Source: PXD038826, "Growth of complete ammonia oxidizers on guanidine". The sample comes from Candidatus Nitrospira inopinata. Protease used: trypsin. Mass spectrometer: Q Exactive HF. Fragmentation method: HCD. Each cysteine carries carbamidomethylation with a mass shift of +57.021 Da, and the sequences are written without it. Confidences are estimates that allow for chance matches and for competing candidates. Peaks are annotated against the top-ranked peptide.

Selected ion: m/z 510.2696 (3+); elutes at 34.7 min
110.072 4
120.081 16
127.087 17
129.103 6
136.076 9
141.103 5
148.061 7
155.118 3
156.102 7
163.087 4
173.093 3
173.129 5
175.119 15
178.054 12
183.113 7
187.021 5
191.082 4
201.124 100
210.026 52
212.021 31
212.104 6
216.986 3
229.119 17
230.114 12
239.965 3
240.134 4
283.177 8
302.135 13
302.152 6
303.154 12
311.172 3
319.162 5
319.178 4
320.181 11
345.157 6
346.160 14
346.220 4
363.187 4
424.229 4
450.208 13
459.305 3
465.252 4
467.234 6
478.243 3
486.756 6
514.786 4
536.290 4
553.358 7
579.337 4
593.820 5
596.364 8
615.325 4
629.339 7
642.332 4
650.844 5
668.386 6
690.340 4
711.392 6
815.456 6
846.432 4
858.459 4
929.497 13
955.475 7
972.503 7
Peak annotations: immonium H (110.072), immonium F (120.081), y1 (175.119), a2 (201.124), int AGT-H2O (212.104), b2 (229.119), int AGT (230.114), y2 (346.220), y3 (459.305), y7-NH3++ (478.243), y7++ (486.756), y8++ (536.290), y4-NH3 (579.337), y4 (596.364), y10++ (615.325), y11-NH3++ (642.332), y11++ (650.844), y5 (711.392), y6 (858.459), y7-NH3 (955.475), y7 (972.503)
Putative peptide: DIAGTVNFDHIK(carb)R (probable)
PTMs: carbamylation on K12
Chemical formula: C66H105N21O21
Calculated monoisotopic mass: 1527.7794 Da
Explained intensity: 40%
Cleavages seen: 10 of 12
Source protein: Glutathionyl-hydroquinone reductase YqjG (yqjG, A0A0S4KQZ2)
Protein positions: 269-281
Organism: Candidatus Nitrospira
Neutral mass: 1527.787 Da
Order not shown by the fragments: D1-I2, G4-T5